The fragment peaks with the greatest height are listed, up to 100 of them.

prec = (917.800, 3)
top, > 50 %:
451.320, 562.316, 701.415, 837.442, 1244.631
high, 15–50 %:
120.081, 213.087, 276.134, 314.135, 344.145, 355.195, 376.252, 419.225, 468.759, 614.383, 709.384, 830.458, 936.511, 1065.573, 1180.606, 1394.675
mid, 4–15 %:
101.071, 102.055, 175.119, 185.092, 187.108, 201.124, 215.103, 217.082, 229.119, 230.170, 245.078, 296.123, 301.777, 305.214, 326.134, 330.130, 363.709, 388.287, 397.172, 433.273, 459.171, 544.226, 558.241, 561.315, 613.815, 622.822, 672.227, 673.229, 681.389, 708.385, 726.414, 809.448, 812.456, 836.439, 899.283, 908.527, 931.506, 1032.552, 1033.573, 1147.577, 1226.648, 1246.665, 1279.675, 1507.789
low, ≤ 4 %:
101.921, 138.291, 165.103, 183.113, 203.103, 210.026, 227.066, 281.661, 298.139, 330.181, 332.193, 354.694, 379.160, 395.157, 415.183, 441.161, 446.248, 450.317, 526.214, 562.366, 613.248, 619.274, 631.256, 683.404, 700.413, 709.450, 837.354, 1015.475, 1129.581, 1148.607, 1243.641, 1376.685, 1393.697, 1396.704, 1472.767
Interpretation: (tmtpro)-AGEFQVEDVDIPDTTESYK(tmtpro), 0.99
Modified residues: a TMTpro tag on the N-terminus and a TMTpro tag on K19 | Monoisotopic mass: 2750.3784 Da | Bond coverage: 15 of 18 | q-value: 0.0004 | Neutral mass: 2750.378 Da | Stretches of unproven order: E7-D10
Assigned peaks: 101.07 imm. Q; 102.06 imm. E; 120.08 imm. F; 185.09 internal PD-CO; 187.11 internal DV-CO; 201.12 internal VE-CO; 203.10 internal TT; 213.09 internal PD; 215.10 internal DV; 217.08 internal DT; 227.07 internal ED-H2O; 229.12 internal VE; 245.08 internal ED; 276.13 internal FQ; 296.12 internal PDT-H2O; 305.21 cleaved tag; 314.14 internal PDT; 326.13 internal VED-H2O; 330.13 internal DVD; 344.15 internal VED; 376.25 b1; 415.18 internal PDTT; 433.27 b2; 451.32 y1; 459.17 internal EDVD; 544.23 internal PDTTE; 562.32 b3; 613.82 y8-H2O^2+; 614.38 y2; 622.82 y8^2+; 631.26 internal PDTTES; 681.39 a4; 683.40 y3-H2O; 701.42 y3; 709.38 b4; 809.45 a5; 830.46 y4; 837.44 b5; 931.51 y5; 936.51 b6; 1032.55 y6; 1147.58 y7; 1244.63 y8; 1394.68 b10

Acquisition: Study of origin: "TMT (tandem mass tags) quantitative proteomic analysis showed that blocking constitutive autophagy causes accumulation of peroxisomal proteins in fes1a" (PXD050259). The sample material stems from Arabidopsis thaliana. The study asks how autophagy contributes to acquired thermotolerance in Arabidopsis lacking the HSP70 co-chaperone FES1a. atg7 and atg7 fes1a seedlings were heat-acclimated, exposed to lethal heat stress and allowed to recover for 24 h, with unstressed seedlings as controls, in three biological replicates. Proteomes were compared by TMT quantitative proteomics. Recorded for this sample: material: seedlings; medium: MS solid medium. Protease used: trypsin. Fragmentation was carried out by HCD, with Q Exactive HF as the instrument.